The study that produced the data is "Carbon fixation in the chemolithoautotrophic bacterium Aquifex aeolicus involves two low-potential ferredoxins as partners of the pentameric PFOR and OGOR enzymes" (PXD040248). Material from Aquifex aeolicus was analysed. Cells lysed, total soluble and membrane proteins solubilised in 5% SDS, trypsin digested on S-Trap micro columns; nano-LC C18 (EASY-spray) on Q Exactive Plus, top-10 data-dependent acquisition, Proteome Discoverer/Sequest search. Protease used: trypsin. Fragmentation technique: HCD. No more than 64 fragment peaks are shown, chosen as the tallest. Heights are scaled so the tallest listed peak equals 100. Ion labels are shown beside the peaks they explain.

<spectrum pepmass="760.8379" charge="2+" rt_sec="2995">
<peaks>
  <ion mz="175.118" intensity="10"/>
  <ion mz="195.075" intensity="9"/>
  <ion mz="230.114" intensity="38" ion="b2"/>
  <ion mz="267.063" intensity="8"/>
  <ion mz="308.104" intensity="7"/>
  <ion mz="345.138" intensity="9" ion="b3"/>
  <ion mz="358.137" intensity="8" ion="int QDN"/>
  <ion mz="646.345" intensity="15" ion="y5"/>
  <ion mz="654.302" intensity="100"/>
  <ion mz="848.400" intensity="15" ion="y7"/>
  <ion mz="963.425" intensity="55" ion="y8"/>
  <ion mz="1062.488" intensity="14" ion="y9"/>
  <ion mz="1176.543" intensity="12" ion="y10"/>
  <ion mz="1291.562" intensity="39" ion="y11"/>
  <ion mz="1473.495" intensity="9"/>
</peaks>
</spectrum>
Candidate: TQDNVDSDLQEEK (high)
Mods: none | Precursor mass error: -1.7 ppm | Share of listed intensity explained: 59% | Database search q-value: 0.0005 | Taxon: Aquifex aeolicus | Measured neutral mass: 1519.661 Da | Peptide ends: one end was not made by the enzyme